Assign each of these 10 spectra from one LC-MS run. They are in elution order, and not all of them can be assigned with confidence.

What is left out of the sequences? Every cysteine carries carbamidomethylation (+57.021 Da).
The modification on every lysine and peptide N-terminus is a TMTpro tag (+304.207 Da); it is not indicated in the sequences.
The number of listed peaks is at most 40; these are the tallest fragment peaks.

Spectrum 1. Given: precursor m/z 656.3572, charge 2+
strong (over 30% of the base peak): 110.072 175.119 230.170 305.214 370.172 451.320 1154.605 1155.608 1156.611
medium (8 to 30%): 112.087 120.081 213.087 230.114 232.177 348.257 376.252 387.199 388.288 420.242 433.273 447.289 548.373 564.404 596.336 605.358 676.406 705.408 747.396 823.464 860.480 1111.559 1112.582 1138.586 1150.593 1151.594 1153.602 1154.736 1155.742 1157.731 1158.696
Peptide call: AATGAFTPDR as its M+1 isotope [0.99]
Neutral mass: 1310.700 Da (M+1 peak); Order not shown by the fragments: T3-G4, A5-F6, P8-D9
Assigned peaks:
  112.09 imm(R-NH3)
  120.08 imm(F)
  175.12 y1
  230.11 internal ATG
  305.21 whole tag
  348.26 a1
  370.17 y3-NH3
  376.25 b1
  387.20 y3
  447.29 b2
  605.36 b4
  823.46 b6

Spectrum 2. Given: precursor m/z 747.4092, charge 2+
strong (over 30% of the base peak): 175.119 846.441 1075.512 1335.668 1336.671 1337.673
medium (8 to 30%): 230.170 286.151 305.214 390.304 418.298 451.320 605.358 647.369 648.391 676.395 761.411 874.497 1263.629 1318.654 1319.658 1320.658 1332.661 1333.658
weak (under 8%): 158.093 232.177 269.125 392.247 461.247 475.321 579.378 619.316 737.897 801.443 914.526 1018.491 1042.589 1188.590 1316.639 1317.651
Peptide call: LGGDGGISASAQR as its M+1 isotope [0.99]
Neutral mass: 1492.804 Da (M+1 peak); Order not shown by the fragments: G3-D4, S8-A9, S10-Q12
Assigned peaks:
  158.09 y1-NH3
  175.12 y1
  286.15 y2-NH3
  305.21 whole tag
  390.30 a1
  418.30 b1
  461.25 y4
  475.32 b2
  619.32 y6
  647.37 b4
  737.90 precursor-H2O 2+
  761.41 b6
  846.44 y9
  874.50 b7
  1018.49 y11
  1075.51 y12

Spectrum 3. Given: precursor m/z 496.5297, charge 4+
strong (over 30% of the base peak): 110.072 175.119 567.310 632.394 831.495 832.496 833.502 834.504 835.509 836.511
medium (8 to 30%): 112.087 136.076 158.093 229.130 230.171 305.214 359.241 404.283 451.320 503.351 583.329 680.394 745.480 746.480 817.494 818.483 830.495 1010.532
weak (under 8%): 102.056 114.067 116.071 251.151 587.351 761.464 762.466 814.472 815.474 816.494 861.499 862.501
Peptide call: FDLHAEAETGKR as its M+1 isotope [0.50]
Neutral mass: 1982.090 Da (M+1 peak)
Assigned peaks:
  102.06 imm(E)
  110.07 imm(H)
  112.09 imm(R-NH3)
  158.09 y1-NH3
  175.12 y1
  305.21 whole tag
  567.31 b2
  583.33 y8 2+
  680.39 b3

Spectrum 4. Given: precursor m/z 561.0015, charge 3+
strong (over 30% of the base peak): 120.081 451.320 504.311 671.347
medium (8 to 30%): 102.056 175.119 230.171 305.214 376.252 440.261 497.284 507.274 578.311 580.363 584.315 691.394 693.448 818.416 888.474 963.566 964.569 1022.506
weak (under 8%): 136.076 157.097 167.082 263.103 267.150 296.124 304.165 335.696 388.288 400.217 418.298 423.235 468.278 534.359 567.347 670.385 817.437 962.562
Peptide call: AQPSEAVLEK as its M+1 isotope [0.99]
Neutral mass: 1679.983 Da (M+1 peak); Order not shown by the fragments: P3-E5
Assigned peaks:
  102.06 imm(E)
  305.21 whole tag
  376.25 b1
  451.32 y1
  504.31 b2
  580.36 y2
  670.39 b4-H2O
  693.45 y3
  817.44 b5
  888.47 b6

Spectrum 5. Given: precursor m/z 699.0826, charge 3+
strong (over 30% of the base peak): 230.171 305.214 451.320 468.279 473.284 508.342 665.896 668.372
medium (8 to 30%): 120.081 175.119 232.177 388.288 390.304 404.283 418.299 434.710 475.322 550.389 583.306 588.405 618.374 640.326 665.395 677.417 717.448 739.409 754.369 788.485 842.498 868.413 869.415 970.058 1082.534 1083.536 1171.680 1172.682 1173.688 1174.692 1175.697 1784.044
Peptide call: LAESKDYEVK as its M+1 isotope [0.85]
Neutral mass: 2094.226 Da (M+1 peak); Order not shown by the fragments: A2-E3, S4-D6, Y7-E8
Assigned peaks:
  305.21 whole tag
  390.30 a1
  418.30 b1
  451.32 y1
  550.39 y2
  618.37 b3
  842.50 y4

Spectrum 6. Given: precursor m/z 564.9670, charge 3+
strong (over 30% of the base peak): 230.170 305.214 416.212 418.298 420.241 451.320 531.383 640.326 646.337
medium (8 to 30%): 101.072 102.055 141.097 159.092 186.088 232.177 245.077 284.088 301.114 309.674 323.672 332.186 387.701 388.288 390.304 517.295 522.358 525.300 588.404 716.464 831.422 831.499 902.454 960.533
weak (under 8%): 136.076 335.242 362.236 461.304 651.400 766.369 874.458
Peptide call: GYDWSQEAK as its M+1 isotope [0.95]
Neutral mass: 1691.879 Da (M+1 peak); Order not shown by the fragments: W4-Q6
Assigned peaks:
  101.07 imm(Q)
  102.06 imm(E)
  136.08 imm(Y)
  159.09 imm(W)
  305.21 whole tag
  362.24 b1
  451.32 y1
  522.36 y2
  525.30 b2
  640.33 b3
  651.40 y3

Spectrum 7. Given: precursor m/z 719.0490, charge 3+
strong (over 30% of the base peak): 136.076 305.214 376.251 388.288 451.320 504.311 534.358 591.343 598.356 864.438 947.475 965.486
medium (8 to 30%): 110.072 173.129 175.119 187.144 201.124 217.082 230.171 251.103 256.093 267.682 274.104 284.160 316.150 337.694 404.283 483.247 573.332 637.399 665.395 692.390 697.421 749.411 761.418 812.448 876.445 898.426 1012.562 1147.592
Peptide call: AQSTGDTISLDYM[Oxidation]K as its M+1 isotope [0.99]
Neutral mass: 2154.125 Da (M+1 peak); Order not shown by the fragments: I8-L10
Assigned peaks:
  136.08 imm(Y)
  173.13 internal IS-CO
  201.12 internal IS
  217.08 internal DT
  256.09 internal TGD-H2O
  274.10 internal TGD
  305.21 whole tag
  316.15 internal SLD
  376.25 b1
  451.32 y1
  504.31 b2
  534.36 y2-CH4SO
  573.33 b3-H2O
  591.34 b3
  598.36 y2
  692.39 b4
  697.42 y3-CH4SO
  749.41 b5
  761.42 y3
  812.45 y4-CH4SO
  864.44 b6
  876.45 y4
  947.48 b7-H2O
  965.49 b7
  1012.56 y6-CH4SO
  1147.59 b9-H2O

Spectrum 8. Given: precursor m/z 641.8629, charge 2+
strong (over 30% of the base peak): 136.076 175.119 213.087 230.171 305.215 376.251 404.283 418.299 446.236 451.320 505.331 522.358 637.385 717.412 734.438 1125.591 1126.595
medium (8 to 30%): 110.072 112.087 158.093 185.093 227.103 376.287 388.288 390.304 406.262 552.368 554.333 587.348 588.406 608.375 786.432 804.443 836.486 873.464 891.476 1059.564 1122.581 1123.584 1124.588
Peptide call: VFGIDAAER as its M+1 isotope [0.98]
Neutral mass: 1281.711 Da (M+1 peak); Order not shown by the fragments: F2-G3, I4-D5, A6-E8
Assigned peaks:
  112.09 imm(R-NH3)
  158.09 y1-NH3
  175.12 y1
  305.22 whole tag
  376.29 a1
  404.28 b1
  446.24 y4
  608.38 b3
  836.49 b5

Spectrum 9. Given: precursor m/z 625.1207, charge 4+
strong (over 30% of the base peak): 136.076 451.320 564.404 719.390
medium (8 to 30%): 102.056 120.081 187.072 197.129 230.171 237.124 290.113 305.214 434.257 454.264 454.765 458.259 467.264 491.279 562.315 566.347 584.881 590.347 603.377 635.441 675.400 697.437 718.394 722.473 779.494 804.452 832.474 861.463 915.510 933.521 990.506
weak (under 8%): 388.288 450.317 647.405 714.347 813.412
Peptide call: EAGLEGELPQGIKDK as its M+1 isotope [0.99]
Neutral mass: 2496.454 Da (M+1 peak); Order not shown by the fragments: A2-G3, E5-G6, P9-Q10, G11-K13
Assigned peaks:
  102.06 imm(E)
  305.21 whole tag
  434.26 b1
  451.32 y1
  562.32 b3
  566.35 y2
  584.88 y5 2+
  647.41 a4
  675.40 b4
  697.44 y7 2+
  861.46 b6
  990.51 b7

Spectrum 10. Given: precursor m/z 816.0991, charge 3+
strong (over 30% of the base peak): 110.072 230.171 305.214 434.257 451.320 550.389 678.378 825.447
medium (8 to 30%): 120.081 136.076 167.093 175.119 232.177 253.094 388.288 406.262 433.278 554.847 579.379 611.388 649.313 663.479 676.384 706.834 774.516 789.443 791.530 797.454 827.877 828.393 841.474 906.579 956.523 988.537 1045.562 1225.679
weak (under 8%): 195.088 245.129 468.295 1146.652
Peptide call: EPFFYGHDNQDQLVK as its M+1 isotope [0.98]
Neutral mass: 2445.275 Da (M+1 peak); Order not shown by the fragments: P2-F3, Y5-D8, N9-D11
Assigned peaks:
  110.07 imm(H)
  120.08 imm(F)
  136.08 imm(Y)
  167.09 internal GH-CO
  195.09 internal GH
  245.13 internal PF
  253.09 internal HD
  305.21 whole tag
  406.26 a1
  434.26 b1
  451.32 y1
  550.39 y2
  649.31 b8 2+
  663.48 y3
  678.38 b3
  791.53 y4
  797.45 a4
  825.45 b4
  827.88 b11 2+

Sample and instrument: Source organism: Arabidopsis thaliana. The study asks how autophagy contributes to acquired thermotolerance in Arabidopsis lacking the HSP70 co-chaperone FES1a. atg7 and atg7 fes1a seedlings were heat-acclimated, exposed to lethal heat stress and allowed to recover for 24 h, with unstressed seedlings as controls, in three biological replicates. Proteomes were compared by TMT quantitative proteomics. The sample: material: seedlings; medium: MS solid medium. Digestion was done with trypsin. Fragmentation was carried out by HCD, with Q Exactive HF as the instrument.